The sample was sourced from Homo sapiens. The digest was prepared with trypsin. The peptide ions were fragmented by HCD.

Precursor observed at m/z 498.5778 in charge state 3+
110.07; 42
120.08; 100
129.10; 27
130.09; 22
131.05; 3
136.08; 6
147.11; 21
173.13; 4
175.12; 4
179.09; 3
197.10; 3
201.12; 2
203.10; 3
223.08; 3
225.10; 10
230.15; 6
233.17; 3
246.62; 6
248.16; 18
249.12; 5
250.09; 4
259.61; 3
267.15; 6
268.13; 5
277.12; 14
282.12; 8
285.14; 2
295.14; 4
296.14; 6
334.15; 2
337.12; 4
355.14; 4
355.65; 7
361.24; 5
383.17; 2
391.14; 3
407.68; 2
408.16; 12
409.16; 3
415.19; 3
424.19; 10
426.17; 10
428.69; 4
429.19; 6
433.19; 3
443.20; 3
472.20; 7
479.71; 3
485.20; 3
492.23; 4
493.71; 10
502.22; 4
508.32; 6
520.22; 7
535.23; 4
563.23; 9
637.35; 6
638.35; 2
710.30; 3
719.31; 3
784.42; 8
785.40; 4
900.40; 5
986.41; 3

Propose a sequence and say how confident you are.
(carb)-SHSAHFFEFLTK - 0.99

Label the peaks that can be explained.
147.11 → y1
248.16 → y2
361.24 → y3
508.32 → y4
637.35 → y5
784.42 → y6
131.05 → b1
355.14 → b3
426.17 → b4
563.23 → b5
282.12 → b5++
710.30 → b6
355.65 → b6++
429.19 → b7++
986.41 → b8
493.71 → b8++
129.10 → y1-H2O
130.09 → y1-NH3
230.15 → y2-H2O
250.09 → b2-H2O
337.12 → b3-H2O
408.16 → b4-H2O
197.10 → internal HS-CO
225.10 → internal HS
249.12 → internal FE-CO
267.15 → internal FF-CO
277.12 → internal FE
285.14 → internal HF
295.14 → internal FF
296.14 → internal HSA
424.19 → internal FFE
433.19 → internal HSAH
443.20 → internal SAHF
110.07 → immonium H
120.08 → immonium F

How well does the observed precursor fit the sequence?
The calculated m/z comes out at 498.5772, for an error of +1.1 ppm.

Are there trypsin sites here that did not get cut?
Zero missed sites.